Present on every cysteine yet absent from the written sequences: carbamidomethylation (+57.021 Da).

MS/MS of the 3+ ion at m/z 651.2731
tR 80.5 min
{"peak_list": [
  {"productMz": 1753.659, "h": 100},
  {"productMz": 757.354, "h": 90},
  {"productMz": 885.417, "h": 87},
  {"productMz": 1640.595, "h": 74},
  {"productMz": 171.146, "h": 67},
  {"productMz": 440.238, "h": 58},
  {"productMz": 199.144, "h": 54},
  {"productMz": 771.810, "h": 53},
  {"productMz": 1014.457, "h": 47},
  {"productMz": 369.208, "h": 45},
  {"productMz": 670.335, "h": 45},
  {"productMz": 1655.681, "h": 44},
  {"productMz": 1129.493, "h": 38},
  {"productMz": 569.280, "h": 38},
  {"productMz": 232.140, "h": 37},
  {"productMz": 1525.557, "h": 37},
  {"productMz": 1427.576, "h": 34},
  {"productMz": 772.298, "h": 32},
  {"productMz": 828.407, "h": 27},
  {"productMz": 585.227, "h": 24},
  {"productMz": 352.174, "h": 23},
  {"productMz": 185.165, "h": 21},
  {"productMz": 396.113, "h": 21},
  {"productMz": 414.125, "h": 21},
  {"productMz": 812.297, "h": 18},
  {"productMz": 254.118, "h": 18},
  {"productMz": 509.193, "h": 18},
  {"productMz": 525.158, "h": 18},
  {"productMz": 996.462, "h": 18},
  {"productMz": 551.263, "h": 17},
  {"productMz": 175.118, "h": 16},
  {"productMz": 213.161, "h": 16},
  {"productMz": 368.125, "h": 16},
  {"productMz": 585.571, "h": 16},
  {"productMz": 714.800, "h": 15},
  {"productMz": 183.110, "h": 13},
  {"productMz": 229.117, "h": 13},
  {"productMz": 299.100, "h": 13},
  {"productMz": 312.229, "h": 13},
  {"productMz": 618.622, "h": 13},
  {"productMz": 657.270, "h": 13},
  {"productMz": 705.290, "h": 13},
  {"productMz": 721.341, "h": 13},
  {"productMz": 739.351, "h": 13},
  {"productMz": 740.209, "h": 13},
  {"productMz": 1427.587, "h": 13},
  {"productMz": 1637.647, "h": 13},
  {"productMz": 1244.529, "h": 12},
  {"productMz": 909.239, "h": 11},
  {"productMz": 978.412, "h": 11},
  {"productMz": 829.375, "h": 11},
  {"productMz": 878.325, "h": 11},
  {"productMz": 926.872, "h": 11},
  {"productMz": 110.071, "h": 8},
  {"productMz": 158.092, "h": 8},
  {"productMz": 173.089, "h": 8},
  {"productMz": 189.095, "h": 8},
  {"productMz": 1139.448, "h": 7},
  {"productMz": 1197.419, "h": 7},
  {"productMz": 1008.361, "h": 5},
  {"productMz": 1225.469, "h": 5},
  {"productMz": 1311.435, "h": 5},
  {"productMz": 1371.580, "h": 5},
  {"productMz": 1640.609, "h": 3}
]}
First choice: VVIDGGS[+79.9663]DDEGASTEAHGR
ID confidence: 99%
Modified residues: phosphorylation on S7; Formula: C74H119N24O36P; Calculated monoisotopic mass: 1950.7956 Da; Matched intensity: 74%; Observed mass: 1950.797 Da; Residues the ladder does not order: G5-S7, A16-H17
Fragment assignments: 110.071 (Imm-H) | 158.092 (y1-17) | 171.146 (a2) | 175.118 (y1) | 185.165 (internal VI-28) | 199.144 (b2) | 213.161 (internal VI) | 229.117 (internal ID) | 232.140 (y2) | 312.229 (b3) | 352.174 (y3-17) | 440.238 (y4) | 551.263 (y5-18) | 569.280 (y5) | 585.227 (y17^3) | 618.622 (prec-98^3) | 657.270 (y13-98^2) | 670.335 (y6) | 739.351 (y7-18) | 757.354 (y7) | 771.810 (y16-98^2) | 812.297 (y16-17^2) | 828.407 (y8) | 885.417 (y9) | 926.872 (y18^2) | 996.462 (y10-18) | 1014.457 (y10) | 1129.493 (y11) | 1244.529 (y12) | 1427.576 (y15-98) | 1525.557 (y15) | 1640.595 (y16) | 1655.681 (y17-98) | 1753.659 (y17)

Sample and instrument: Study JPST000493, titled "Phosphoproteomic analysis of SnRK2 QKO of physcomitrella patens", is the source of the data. Sample details: organism: Physcomitrella patens. Cleaved with trypsin. Which instrument? TripleTOF 5600.